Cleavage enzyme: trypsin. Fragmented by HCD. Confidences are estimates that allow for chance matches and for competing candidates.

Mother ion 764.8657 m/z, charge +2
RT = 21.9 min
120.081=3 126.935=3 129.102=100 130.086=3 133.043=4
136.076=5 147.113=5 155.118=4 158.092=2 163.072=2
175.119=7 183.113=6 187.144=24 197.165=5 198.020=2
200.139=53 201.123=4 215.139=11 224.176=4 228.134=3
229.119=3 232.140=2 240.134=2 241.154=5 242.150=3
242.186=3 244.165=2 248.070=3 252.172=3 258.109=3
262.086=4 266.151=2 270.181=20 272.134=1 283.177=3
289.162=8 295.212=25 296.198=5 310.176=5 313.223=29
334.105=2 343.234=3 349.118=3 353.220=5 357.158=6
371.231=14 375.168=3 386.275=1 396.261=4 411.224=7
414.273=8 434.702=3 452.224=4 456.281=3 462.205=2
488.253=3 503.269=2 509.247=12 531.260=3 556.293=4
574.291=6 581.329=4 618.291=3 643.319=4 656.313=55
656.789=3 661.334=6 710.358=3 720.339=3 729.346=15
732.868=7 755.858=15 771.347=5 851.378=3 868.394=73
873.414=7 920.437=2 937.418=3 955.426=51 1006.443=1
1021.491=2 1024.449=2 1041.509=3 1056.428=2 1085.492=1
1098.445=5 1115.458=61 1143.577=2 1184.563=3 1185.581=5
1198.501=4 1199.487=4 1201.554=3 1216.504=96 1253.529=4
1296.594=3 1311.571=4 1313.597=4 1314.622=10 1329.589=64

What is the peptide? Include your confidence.
AKLTC[+57.0215]SPDFGYGGR
Confidence: 99%

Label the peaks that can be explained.
120.081 = imm. F; 133.043 = imm. C(cam); 136.076 = imm. Y; 158.092 = y1-NH3; 175.119 = y1; 183.113 = b2-NH3; 187.144 = int LT-CO; 200.139 = b2; 215.139 = int LT; 232.140 = y2; 242.186 = int KL; 248.070 = int C[+57.0215]S; 262.086 = int TC[+57.0215]; 272.134 = y3-NH3; 289.162 = y3; 295.212 = b3-H2O; 296.198 = b3-NH3; 313.223 = b3; 343.234 = int KLT; 349.118 = int TC[+57.0215]S; 357.158 = int LTC[+57.0215]-H2O; 375.168 = int LTC[+57.0215]; 386.275 = a4; 396.261 = b4-H2O; 414.273 = b4; 434.702 = y8 2+; 452.224 = y4; 462.205 = int LTC[+57.0215]S; 509.247 = y5; 556.293 = b5-H2O; 643.319 = b6-H2O; 656.313 = y6; 656.789 = y12-NH3 2+; 661.334 = b6; 720.339 = y13-H2O 2+; 729.346 = y13 2+; 755.858 = precursor-H2O 2+; 771.347 = y7; 868.394 = y8; 873.414 = b8; 937.418 = y9-H2O; 955.426 = y9; 1115.458 = y10; 1198.501 = y11-H2O; 1199.487 = y11-NH3; 1216.504 = y11; 1311.571 = y12-H2O; 1329.589 = y12